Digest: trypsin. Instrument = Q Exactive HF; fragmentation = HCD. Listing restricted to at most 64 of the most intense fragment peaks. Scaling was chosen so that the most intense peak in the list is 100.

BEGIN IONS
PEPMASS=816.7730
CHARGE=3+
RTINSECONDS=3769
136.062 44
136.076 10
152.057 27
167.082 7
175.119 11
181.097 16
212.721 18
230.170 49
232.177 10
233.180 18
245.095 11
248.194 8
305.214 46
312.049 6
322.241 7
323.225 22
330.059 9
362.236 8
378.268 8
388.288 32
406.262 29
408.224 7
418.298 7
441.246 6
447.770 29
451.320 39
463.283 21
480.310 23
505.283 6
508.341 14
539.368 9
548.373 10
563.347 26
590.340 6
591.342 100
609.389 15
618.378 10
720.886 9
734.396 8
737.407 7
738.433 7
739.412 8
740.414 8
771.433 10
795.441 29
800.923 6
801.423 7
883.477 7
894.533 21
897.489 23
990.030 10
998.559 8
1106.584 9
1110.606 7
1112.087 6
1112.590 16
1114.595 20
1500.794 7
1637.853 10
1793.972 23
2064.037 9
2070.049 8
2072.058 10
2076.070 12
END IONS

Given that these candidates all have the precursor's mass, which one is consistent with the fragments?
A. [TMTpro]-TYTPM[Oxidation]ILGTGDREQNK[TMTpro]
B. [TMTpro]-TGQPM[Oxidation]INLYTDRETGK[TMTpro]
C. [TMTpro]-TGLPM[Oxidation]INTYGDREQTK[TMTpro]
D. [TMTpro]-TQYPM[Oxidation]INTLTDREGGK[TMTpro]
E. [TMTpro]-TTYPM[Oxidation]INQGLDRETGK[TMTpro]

[TMTpro]-TGQPM[Oxidation]INLYTDRETGK[TMTpro], choice B. Per candidate, the matched b and y ions number 2 for A, 12 for B, 3 for C, 4 for D and 9 for E.

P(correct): 0.99
Peak identities:
| m/z | ion |
|---|---|
| 451.320 | y1 |
| 508.341 | y2 |
| 609.389 | y3 |
| 738.433 | y4 |
| 894.533 | y5 |
| 447.770 | y5^2 |
| 505.283 | y6^2 |
| 1110.606 | y7 |
| 1500.794 | y10 |
| 406.262 | b1 |
| 463.283 | b2 |
| 591.342 | b3 |
| 1793.972 | y13-64 |
| 771.433 | b5-64 |
| 998.559 | b7-64 |
| 378.268 | a1 |
| 563.347 | a3 |
| 795.441 | precursor-64^3 |
| 136.076 | imm Y |
| 305.214 | whole tag |